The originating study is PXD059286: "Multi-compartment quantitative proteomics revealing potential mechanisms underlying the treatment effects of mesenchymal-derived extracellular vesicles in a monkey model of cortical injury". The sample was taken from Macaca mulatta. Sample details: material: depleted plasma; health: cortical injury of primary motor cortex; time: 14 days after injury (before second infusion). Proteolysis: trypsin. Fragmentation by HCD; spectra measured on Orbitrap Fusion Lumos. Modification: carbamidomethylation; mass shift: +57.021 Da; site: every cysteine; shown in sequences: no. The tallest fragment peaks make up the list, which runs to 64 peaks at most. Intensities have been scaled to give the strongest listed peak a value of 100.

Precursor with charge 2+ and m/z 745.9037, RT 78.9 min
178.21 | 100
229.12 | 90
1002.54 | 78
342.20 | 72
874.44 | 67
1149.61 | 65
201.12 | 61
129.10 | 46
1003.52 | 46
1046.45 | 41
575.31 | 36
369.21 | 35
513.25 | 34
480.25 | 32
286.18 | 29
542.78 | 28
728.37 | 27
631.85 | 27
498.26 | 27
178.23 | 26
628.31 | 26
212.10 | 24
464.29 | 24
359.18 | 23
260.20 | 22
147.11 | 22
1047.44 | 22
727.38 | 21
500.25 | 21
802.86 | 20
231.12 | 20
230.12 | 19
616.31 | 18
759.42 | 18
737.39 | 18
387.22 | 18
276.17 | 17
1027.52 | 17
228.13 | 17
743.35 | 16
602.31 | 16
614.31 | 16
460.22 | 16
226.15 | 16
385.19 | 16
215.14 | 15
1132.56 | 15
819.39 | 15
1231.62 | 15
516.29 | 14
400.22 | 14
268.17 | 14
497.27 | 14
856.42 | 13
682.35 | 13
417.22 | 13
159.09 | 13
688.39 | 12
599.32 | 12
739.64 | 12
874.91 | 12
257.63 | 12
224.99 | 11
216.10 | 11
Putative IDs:
1. DLLFKDSAHGFLK, 0.99
Modifications: none; Calculated monoisotopic mass: 1489.7929 Da; Share of listed intensity explained: 45%
Fragment annotation: y1-H2O at 129.10, y1 at 147.11, a2 at 201.12, b2 at 229.12, y2 at 260.20, int. FK at 276.17, b3 at 342.20, y4 at 464.29, b10 2+ at 542.78, y10 2+ at 575.31, b11 2+ at 616.31, y11 2+ at 631.85, y12 2+ at 688.39, p-NH3 2+ at 737.39, y7 at 759.42, y8-H2O at 856.42, y8 at 874.44, y9 at 1002.54, b9 at 1027.52, y10 at 1149.61, b11 at 1231.62